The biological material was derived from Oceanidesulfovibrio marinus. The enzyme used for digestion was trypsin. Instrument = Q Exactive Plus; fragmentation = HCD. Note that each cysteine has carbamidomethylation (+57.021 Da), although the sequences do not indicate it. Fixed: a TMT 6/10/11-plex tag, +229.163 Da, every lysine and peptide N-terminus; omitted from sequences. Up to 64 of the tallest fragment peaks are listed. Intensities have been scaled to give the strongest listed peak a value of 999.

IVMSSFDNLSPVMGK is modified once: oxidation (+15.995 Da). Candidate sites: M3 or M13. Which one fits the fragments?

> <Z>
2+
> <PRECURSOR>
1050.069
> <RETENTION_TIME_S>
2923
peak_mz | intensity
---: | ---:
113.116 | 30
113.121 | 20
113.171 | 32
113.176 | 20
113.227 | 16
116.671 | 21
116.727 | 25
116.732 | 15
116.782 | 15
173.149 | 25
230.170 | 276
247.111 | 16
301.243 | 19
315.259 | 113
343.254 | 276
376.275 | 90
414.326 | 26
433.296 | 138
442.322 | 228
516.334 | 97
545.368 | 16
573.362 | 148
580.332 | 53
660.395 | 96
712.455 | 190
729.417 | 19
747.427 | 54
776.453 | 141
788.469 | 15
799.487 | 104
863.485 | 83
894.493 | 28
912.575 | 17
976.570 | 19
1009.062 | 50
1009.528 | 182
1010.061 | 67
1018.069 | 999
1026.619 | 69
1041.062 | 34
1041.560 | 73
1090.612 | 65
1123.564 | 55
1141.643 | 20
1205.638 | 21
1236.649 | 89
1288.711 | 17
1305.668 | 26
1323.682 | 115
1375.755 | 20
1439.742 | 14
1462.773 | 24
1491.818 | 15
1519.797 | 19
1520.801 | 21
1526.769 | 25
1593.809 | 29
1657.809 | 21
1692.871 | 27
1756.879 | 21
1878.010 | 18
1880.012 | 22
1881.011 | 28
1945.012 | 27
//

The fragment evidence, b3 at 573.362, y5 at 776.453 and b7 at 1009.528, agrees with M13 but not with M3. The modification is placed on M13, which gives IVMSSFDNLSPVM(ox)GK.

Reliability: very high
Peak labels: 376.275 -> y1, 433.296 -> y2, 580.332 -> y3, 776.453 -> y5, 863.485 -> y6, 976.570 -> y7, 1090.612 -> y8, 1205.638 -> y9, 1439.742 -> y11, 1526.769 -> y12, 1657.809 -> y13, 1756.879 -> y14, 343.254 -> b1, 442.322 -> b2, 573.362 -> b3, 660.395 -> b4, 747.427 -> b5, 894.493 -> b6, 1009.528 -> b7, 1123.564 -> b8, 1236.649 -> b9, 1323.682 -> b10, 1519.797 -> b12, 516.334 -> y3-CH4SO, 712.455 -> y5-CH4SO, 799.487 -> y6-CH4SO, 912.575 -> y7-CH4SO, 1026.619 -> y8-CH4SO, 1141.643 -> y9-CH4SO, 1288.711 -> y10-CH4SO, 1462.773 -> y12-CH4SO, 1593.809 -> y13-CH4SO, 1692.871 -> y14-CH4SO, 729.417 -> b5-H2O, 1305.668 -> b10-H2O, 315.259 -> a1, 414.326 -> a2, 545.368 -> a3, 1018.069 -> precursor-CH4SO++, 1041.062 -> precursor-H2O++, 1041.560 -> precursor-NH3++, 247.111 -> internal VM(ox), 230.170 -> tag ion, 1520.801 -> b12 M+1